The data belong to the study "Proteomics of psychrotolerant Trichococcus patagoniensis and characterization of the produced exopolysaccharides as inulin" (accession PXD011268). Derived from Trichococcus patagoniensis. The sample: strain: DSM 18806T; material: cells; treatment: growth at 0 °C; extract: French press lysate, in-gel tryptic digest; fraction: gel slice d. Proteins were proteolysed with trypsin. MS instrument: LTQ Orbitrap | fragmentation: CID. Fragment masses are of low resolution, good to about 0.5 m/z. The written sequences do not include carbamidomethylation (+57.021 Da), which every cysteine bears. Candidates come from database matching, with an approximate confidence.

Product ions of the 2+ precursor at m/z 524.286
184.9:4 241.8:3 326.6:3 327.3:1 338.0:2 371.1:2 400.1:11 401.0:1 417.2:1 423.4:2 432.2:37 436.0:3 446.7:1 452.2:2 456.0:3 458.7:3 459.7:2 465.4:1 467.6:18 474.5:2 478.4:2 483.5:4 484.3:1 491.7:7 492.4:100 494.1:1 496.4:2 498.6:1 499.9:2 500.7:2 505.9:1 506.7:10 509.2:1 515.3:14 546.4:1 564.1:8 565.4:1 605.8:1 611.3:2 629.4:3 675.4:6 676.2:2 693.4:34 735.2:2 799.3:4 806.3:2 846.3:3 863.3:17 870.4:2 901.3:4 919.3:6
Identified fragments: 184.9 b2; 241.8 b3; 400.1 y3-NH3; 401.0 y3-NH3 M+1; 432.2 y7^2; 467.6 y8^2; 515.3 parent-H2O^2; 564.1 y4; 693.4 y5; 806.3 y6; 846.3 y7-NH3; 863.3 y7; 901.3 b8
Suggested sequence: LAGIEM[Oxidation]NRK
ID confidence: 0.99
Not ruled out: none
Mods: oxidation on M6; Elemental formula: C43H78N14O14S; Theoretical neutral mass: 1046.5543 Da; Share of listed intensity explained: 45%; Order taken from the database: M6-R8